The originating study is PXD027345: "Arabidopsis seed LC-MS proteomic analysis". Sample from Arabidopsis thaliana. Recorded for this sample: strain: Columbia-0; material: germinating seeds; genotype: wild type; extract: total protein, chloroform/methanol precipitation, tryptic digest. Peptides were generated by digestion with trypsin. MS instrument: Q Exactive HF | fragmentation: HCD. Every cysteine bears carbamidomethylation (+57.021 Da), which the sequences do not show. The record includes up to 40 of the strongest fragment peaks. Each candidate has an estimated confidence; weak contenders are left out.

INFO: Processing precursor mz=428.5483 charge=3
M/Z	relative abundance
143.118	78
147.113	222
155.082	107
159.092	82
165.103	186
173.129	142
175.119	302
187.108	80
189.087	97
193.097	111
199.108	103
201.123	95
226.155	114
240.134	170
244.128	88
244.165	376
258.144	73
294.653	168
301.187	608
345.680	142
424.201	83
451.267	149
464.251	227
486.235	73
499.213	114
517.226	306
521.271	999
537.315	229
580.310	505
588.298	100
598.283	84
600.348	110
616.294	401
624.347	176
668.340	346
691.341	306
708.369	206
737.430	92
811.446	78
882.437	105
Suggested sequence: GSEKDVFGYGPK, 0.99
Modified residues: none
Molecular formula: C58H86N14O19
Monoisotopic mass: 1282.6194 Da
Precursor error: +2.9 ppm
Ion assignments: 147.113 y1, 244.165 y2, 301.187 y3, 464.251 y4, 521.271 y5, 668.340 y6, 882.437 y8, 517.226 b5, 616.294 b6, 226.155 y2-H2O, 499.213 b5-H2O, 598.283 b6-H2O, 588.298 a6, 155.082 internal GP, 240.134 internal EK-H2O, 244.128 internal KD, 258.144 internal EK